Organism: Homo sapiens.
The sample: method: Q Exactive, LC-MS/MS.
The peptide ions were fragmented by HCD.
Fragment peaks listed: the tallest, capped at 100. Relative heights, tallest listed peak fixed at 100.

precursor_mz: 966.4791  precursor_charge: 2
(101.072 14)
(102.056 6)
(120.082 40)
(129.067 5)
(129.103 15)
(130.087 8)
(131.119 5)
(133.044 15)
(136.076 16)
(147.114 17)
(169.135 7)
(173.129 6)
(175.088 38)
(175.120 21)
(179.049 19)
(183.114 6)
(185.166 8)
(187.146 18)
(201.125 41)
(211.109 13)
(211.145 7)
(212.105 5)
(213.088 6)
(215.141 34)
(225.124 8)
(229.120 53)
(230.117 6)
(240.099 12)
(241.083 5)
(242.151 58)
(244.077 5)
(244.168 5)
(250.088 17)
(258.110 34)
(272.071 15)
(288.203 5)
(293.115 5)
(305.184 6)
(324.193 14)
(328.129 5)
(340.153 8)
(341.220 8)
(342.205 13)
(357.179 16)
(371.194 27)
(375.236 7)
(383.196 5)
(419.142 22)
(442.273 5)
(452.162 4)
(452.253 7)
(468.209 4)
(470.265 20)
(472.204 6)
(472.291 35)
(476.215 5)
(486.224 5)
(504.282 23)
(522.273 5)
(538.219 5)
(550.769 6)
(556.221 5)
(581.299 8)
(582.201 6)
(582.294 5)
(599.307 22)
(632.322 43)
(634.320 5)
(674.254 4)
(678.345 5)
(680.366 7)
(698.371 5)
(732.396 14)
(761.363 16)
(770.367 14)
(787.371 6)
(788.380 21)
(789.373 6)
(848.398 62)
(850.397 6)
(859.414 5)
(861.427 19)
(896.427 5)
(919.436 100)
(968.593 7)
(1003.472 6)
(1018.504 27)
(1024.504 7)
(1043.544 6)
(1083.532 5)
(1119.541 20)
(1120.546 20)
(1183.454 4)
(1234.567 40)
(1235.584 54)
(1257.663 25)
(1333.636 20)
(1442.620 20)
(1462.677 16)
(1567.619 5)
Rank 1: EVIQEVDTVASEC(cam)PSLR
Match probability: 0.99
PTMs: carbamidomethylation on C13
Chemical formula: C80H134N22O31S
Share of listed intensity explained: 55%
Bonds covered: 15 of 16
Neutral mass: 1930.944 Da
Interpreted peaks: 101.072 (immonium Q), 102.056 (a1), 133.044 (immonium C(cam)), 175.120 (y1), 201.125 (a2), 211.109 (b2-18), 229.120 (b2), 240.099 (internal-QE-18), 242.151 (internal-IQ), 258.110 (internal-QE), 288.203 (y2), 324.193 (b3-18), 341.220 (internal-VIQ), 342.205 (b3), 357.179 (internal-QEV), 371.194 (internal-IQE), 375.236 (y3), 452.253 (b4-18), 470.265 (b4), 472.204 (internal-QEVD), 472.291 (y4), 581.299 (b5-18), 599.307 (b5), 632.322 (y5), 680.366 (b6-18), 698.371 (b6), 761.363 (y6), 787.371 (y14-17^2), 848.398 (y7), 919.436 (y8), 1018.504 (y9), 1119.541 (y10), 1120.546 (y10 iso1), 1234.567 (y11), 1333.636 (y12), 1462.677 (y13)